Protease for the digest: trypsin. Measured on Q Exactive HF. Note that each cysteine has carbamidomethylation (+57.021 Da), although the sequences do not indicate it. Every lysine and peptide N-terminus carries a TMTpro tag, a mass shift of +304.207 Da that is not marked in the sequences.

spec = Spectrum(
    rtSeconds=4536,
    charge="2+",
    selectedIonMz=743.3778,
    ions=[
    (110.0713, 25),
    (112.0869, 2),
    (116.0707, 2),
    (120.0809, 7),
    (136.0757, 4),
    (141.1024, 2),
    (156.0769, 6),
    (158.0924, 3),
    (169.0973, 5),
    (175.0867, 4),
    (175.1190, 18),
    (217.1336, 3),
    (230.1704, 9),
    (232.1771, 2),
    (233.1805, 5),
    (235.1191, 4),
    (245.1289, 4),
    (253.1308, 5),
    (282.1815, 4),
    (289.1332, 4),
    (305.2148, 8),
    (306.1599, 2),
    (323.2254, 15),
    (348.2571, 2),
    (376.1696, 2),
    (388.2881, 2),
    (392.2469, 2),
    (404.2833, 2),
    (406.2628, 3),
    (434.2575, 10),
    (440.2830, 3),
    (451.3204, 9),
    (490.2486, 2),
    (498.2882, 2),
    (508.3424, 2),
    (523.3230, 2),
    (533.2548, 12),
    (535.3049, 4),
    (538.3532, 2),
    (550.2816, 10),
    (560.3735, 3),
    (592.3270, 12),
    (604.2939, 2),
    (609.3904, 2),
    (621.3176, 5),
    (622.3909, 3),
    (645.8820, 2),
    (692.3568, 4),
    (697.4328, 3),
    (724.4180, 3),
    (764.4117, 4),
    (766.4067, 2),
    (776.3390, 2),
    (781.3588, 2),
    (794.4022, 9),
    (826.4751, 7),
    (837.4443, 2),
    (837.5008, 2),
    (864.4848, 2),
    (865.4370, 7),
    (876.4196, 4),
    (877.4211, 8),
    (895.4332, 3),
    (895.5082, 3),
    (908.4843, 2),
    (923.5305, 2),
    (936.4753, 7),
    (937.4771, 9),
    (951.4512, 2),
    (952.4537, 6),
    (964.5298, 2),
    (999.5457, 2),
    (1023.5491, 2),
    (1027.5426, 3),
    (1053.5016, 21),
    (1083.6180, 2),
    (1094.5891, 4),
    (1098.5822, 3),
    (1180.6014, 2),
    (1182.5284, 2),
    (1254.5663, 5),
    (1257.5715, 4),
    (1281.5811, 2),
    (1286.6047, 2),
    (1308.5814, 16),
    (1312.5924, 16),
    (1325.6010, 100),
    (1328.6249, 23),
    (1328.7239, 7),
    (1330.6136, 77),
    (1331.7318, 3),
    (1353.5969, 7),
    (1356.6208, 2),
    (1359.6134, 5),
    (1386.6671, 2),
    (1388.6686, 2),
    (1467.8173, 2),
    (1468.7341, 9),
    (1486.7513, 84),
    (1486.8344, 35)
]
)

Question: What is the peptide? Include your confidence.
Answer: ETGW[Oxidation]AAPFMR
Assignment confidence: probable

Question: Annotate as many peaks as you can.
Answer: immonium R-NH3 at 112.09, immonium F at 120.08, y(1)-NH3+ at 158.09, y(1)+ at 175.12, y(2)-NH3+ at 289.13, whole tag at 305.21, y(2)+ at 306.16, a(1)+ at 406.26, b(1)+ at 434.26, y(4)-NH3+ at 533.25, b(2)+ at 535.30, y(4)+ at 550.28, b(3)+ at 592.33, y(5)-NH3+ at 604.29, y(5)+ at 621.32, y(6)+ at 692.36, a(4)+ at 766.41, b(4)+ at 794.40, a(5)+ at 837.44, b(5)+ at 865.44, a(6)+ at 908.48, b(6)+ at 936.48, y(8)+ at 951.45, b(8)+ at 1180.60

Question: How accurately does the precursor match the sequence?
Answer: By calculation the m/z is 743.3776, which means an error of +0.3 ppm.